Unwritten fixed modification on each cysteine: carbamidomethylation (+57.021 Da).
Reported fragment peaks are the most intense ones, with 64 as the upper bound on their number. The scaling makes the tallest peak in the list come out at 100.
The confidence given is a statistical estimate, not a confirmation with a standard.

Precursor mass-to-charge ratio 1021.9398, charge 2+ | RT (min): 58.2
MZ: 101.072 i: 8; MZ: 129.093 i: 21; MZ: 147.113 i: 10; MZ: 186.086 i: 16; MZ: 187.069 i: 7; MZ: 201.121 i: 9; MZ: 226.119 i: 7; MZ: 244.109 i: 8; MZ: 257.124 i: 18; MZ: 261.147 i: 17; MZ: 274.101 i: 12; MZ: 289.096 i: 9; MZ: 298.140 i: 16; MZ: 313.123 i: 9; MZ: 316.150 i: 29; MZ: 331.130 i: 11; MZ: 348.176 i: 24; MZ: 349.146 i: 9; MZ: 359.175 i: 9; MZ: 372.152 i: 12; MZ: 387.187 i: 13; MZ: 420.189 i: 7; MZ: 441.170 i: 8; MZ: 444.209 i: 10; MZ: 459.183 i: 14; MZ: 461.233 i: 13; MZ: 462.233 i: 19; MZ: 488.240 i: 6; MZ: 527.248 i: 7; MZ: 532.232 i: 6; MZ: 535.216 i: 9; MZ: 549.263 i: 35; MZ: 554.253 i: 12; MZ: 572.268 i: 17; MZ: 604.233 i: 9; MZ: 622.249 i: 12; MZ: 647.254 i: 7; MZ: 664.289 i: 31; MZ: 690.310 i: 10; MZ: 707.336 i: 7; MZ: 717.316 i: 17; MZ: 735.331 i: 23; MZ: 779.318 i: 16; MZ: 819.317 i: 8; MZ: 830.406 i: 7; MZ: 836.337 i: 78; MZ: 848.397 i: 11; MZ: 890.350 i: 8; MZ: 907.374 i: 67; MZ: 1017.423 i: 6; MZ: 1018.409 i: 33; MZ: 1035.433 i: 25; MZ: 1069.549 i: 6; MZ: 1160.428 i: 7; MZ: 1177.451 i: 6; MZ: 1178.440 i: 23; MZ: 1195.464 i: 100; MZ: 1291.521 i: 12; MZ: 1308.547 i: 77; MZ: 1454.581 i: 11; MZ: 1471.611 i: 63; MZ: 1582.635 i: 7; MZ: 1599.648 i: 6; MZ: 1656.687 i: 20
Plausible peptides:
* LSDAGQYLCQAGDDSNSNK: very high
Calculated monoisotopic mass: 2041.8647 Da; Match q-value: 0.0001; From protein: Polymeric immunoglobulin receptor (PIGR, P01833); Protein positions: 212-230; Measured neutral mass: 2041.865 Da; Stretches of unproven order: L1-S2, N16-N18
Marked peaks:
| m/z | ion |
|---|---|
| 1195.464 | y11+ |
| 836.337 | y8+ |
| 1308.547 | y12+ |
| 907.374 | y9+ |
| 1471.611 | y13+ |
| 549.263 | y5+ |
| 1018.409 | y10-NH3+ |
| 664.289 | y6+ |
| 316.150 | b3+ |
| 1035.433 | y10+ |
| 1178.440 | y11-NH3+ |
| 735.331 | b7+ |
| 1656.687 | y15+ |
| 462.233 | y4+ |
| 257.124 | int. AGQ |
| 717.316 | b7-H2O+ |
| 572.268 | b6+ |
| 779.318 | y7+ |
| 298.140 | b3-H2O+ |
| 186.086 | int. GQ |
| 387.187 | b4+ |
| 1291.521 | y12-NH3+ |
| 274.101 | int. SDA |
| 372.152 | int. DAGQ |
| 554.253 | b6-H2O+ |
| 1454.581 | y13-NH3+ |
| 444.209 | b5+ |
| 147.113 | y1+ |
| 289.096 | int. CQ |
| 201.121 | b2+ |
| 819.317 | y8-NH3+ |
| 101.072 | imm Q |
| 890.350 | y9-NH3+ |
| 1582.635 | y14-NH3+ |
| 420.189 | int. AGQY |
| 707.336 | a7+ |
| 187.069 | int. DA |
| 830.406 | b8-H2O+ |
| 532.232 | y5-NH3+ |
| 1177.451 | y11-H2O+ |
| 1017.423 | y10-H2O+ |

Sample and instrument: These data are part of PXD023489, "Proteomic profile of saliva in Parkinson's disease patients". This one is from Homo sapiens. Experimental condition: material: saliva. Enzymatic digestion was performed using trypsin. Instrument | Q Exactive.